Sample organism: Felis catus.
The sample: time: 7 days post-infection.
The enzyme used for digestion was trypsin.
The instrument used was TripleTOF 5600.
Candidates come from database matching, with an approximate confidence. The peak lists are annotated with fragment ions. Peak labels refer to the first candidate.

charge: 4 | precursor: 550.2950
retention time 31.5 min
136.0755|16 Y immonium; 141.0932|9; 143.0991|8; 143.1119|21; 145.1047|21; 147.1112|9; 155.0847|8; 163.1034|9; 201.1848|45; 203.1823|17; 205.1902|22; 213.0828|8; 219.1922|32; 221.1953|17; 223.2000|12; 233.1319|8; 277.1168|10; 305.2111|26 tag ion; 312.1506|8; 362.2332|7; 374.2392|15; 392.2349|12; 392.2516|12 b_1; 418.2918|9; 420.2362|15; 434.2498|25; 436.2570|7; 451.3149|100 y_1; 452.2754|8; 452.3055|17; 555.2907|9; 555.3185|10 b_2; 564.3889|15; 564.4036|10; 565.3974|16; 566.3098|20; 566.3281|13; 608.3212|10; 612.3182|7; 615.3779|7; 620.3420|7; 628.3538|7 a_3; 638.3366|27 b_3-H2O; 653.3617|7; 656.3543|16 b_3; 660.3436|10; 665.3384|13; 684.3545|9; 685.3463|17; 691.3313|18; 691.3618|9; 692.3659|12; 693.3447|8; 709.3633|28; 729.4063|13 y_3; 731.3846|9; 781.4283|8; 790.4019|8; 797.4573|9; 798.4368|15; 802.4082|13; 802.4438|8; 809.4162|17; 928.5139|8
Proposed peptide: [iTRAQ8plex]-SYTITGLQPGM[Oxidation]DYK[iTRAQ8plex], 90%
PTMs: an iTRAQ 8-plex tag on the N-terminus, oxidation on M11 and an iTRAQ 8-plex tag on K14
Molecular formula: C84[13C]14H156N22[15N]2O30S
Bonds covered: 5 of 13
Protein match: Fibronectin (FN1, A0ABI7ZUC0)
Taxon: Felis catus
Residues whose order the peaks leave open: I4-M11, D12-Y13